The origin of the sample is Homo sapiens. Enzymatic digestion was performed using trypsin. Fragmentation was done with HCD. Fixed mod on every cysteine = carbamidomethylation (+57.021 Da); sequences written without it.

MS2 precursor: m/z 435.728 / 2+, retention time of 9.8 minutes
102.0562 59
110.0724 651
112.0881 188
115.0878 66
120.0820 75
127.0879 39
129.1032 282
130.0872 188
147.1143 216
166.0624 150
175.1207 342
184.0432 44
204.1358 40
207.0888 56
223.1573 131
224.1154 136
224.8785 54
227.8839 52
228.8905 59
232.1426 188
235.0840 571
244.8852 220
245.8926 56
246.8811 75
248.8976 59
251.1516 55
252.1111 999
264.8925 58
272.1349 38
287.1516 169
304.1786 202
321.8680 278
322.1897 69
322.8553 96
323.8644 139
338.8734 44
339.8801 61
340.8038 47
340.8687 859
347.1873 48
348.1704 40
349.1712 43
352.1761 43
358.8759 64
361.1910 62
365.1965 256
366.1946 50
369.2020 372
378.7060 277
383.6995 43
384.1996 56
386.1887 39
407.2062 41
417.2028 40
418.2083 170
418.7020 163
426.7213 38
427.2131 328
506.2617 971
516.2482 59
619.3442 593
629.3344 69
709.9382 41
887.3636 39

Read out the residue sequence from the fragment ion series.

The precursor ion (m/z 435.728, charge 2+) has a neutral mass of 869.441 Da.

Series: y; read from: C-terminus; start: water plus a proton (19.018):
y1 175.1207: +156.1029 = R
y2 232.1426: +57.0219 = G
y3 369.2020: +137.0594 = H
y4 506.2617: +137.0597 = H
y5 619.3442: +113.0825 = L/I
Last y ion to MH+: 251.10 = a gap consistent with H + N

We read the b series from the N-terminus, starting from a proton (1.007):
b2 252.1111: +251.1038 = a gap consistent with H + N
b3 365.1965: +113.0854 = L/I

That gives [251.1038]LHHGR; these steps do not settle the rest. Leu and Ile weigh the same, so both are written L.

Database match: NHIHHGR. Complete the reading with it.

251.1038 Da is NH, whose residues add up to 251.102.
Whole peptide: calculated 869.437 Da, measured 869.441.

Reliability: near certain
What each peak is: 110.0724 -> imm H; 112.0881 -> imm R-17; 175.1207 -> y1; 223.1573 -> internal-HI-28; 224.1154 -> a2; 232.1426 -> y2; 235.0840 -> b2-17; 251.1516 -> internal-HI; 252.1111 -> b2; 347.1873 -> b3-18; 348.1704 -> b3-17; 352.1761 -> y3-17; 365.1965 -> b3; 369.2020 -> y3; 378.7060 -> y6^2; 426.7213 -> prec-18^2; 427.2131 -> prec-17^2; 506.2617 -> y4; 619.3442 -> y5